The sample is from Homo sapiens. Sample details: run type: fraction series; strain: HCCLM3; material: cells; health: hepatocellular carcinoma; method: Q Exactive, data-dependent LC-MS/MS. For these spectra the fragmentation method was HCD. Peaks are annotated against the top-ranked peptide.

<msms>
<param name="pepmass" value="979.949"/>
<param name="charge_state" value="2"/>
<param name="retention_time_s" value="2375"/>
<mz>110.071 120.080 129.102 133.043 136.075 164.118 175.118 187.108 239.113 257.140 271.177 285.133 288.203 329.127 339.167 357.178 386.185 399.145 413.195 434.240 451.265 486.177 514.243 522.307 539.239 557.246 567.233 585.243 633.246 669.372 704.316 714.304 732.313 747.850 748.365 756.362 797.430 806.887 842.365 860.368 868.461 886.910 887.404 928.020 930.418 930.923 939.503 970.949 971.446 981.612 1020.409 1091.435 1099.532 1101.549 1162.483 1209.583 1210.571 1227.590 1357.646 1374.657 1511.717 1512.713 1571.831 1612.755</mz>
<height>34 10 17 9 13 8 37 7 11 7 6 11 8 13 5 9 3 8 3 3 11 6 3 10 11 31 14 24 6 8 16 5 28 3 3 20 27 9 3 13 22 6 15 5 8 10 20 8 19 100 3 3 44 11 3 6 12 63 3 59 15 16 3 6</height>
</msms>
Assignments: 175.118 is y1; 288.203 is y2; 451.265 is y3; 522.307 is y4; 669.372 is y5; 797.430 is y7; 868.461 is y8; 939.503 is y9; 1099.532 is y10; 1227.590 is y11; 1374.657 is y12; 1511.717 is y13; 756.362 is y13++; 1612.755 is y14; 806.887 is y14++; 886.910 is y15++; 930.418 is y16++; 187.108 is b2; 585.243 is b5; 732.313 is b6; 860.368 is b7; 1020.409 is b8; 1091.435 is b9; 1162.483 is b10; 271.177 is y2-NH3; 434.240 is y3-NH3; 1210.571 is y11-NH3; 1357.646 is y12-NH3; 747.850 is y13-NH3++; 329.127 is b3-H2O; 567.233 is b5-H2O; 714.304 is b6-H2O; 842.365 is b7-H2O; 557.246 is a5; 704.316 is a6; 970.949 is prec-H2O++; 971.446 is prec-NH3++; 239.113 is int. TH; 257.140 is int. HF-CO; 285.133 is int. HF; 399.145 is int. C[Carbamidomethyl]TH; 413.195 is int. HFQ; 486.177 is int. SC[Carbamidomethyl]TH; 514.243 is int. THFQ; 110.071 is H immonium; 120.080 is F immonium; 133.043 is C(cam) immonium; 136.075 is Y immonium; 930.923 is y16++ M+1; 1512.713 is y13 M+1
Peptide call: VSC[Carbamidomethyl]THFQC[Carbamidomethyl]AAGAFAYLR
Estimated confidence: 0.99
Elemental formula: C86H127N25O24S2 | Monoisotopic mass: 1957.8927 Da | Bond coverage: 15 of 16 | Protein match: Tyrosine-protein phosphatase non-receptor type 23 (PTPN23, Q9H3S7) | Protein positions: 142-158 | Precursor neutral mass: 1957.883 Da